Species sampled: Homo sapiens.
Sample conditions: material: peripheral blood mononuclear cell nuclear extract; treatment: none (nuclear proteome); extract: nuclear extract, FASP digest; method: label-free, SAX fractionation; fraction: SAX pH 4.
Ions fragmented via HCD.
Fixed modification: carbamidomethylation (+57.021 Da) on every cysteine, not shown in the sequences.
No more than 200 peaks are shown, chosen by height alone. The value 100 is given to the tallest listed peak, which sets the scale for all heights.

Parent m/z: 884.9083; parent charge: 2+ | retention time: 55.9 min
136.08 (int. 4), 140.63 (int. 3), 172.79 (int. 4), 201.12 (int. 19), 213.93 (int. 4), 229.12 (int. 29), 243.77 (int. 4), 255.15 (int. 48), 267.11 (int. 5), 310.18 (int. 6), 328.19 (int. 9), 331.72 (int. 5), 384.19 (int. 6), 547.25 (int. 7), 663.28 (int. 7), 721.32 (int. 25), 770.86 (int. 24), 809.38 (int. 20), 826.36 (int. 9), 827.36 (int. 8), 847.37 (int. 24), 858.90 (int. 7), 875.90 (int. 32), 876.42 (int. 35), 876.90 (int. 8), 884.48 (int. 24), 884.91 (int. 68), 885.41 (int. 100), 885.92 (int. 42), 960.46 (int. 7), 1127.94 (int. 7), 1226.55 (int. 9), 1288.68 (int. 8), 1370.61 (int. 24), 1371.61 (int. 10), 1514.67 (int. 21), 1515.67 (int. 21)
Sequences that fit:
  EVVAGSHELGQDYEHV	confident
Mods: none
Molecular formula: C76H113N21O28
Theoretical neutral mass: 1767.8064 Da
Share of listed intensity explained: 81%
Measured neutral mass: 1767.802 Da
What each peak is:
m/z 255.15: y(2)
m/z 384.19: y(3)
m/z 547.25: y(4)
m/z 847.37: y(7)
m/z 1226.55: y(10)
m/z 1370.61: y(12)
m/z 721.32: y(13)²⁺
m/z 770.86: y(14)²⁺
m/z 229.12: b(2)
m/z 328.19: b(3)
m/z 809.38: b(8)
m/z 1514.67: b(14)
m/z 826.36: b(15)²⁺
m/z 310.18: b(3)-H2O
m/z 201.12: a(2)
m/z 875.90: precursor-H2O²⁺
m/z 884.91: precursor²⁺
m/z 267.11: internal HE
m/z 136.08: imm Y
m/z 885.41: precursor²⁺ iso1
m/z 885.92: precursor²⁺ iso2
m/z 1371.61: y(12) iso1
m/z 1515.67: b(14) iso1